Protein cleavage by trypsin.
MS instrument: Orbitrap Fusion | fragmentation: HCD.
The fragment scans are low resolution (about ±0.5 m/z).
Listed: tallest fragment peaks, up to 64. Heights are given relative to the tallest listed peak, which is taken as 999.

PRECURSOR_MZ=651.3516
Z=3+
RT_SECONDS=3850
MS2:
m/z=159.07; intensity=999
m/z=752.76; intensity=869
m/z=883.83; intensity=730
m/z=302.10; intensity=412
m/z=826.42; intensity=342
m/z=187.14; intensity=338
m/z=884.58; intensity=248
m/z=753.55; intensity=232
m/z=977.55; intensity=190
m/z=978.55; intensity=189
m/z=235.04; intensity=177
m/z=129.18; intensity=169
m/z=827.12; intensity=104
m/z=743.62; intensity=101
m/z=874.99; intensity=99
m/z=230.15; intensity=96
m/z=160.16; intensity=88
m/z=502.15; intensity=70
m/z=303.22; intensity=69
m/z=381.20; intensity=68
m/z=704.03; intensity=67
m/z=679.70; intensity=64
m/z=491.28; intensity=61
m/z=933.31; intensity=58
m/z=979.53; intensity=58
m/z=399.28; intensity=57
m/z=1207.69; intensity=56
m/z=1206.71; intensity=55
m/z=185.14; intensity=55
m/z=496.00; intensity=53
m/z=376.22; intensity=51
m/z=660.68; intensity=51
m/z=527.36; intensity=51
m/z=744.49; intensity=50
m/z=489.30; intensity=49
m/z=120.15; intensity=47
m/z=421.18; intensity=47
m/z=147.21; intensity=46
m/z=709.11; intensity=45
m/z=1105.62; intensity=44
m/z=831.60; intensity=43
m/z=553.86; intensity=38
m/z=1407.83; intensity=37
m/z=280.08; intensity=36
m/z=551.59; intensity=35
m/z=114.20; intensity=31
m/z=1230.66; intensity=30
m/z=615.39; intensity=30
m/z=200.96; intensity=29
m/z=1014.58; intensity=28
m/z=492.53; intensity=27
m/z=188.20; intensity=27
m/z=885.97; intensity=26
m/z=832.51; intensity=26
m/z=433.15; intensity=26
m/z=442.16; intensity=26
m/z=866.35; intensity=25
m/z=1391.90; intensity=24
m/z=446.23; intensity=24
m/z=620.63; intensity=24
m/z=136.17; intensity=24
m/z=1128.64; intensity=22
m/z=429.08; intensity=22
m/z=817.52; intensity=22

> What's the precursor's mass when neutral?
Result 1951.033 Da; calc: (m/z − 1.00728) × 3.

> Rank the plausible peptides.
SVDFPSLTKPLFEDTKK (99%)

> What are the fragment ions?
a2 (159.07); y13 2+ (752.76); y15 2+ (883.83); b3 (302.10); y14 2+ (826.42); b2 (187.14); y8 (977.55); y1-H2O (129.18); y13-H2O 2+ (743.62); y12 2+ (704.03); y4 (491.28); y16 2+ (933.31); y10 (1206.71); y3 (376.22); y11 2+ (660.68); y8 2+ (489.30); imm. F (120.15); y1 (147.21); y9 (1105.62)

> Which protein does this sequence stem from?
Serine--glyoxylate aminotransferase (KEC54_10185, A0AAX3WMZ9), residues 37 to 53.

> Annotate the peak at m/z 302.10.
At m/z 302.10 the ion is b3, which denotes the first 3 residues (SVD), charge 1+.

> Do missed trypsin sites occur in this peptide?
Count: 1. Location: after K16.

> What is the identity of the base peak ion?
The identity of the m/z 159.07 peak is a2: the first 2 residues (SV), charge 1+, minus CO.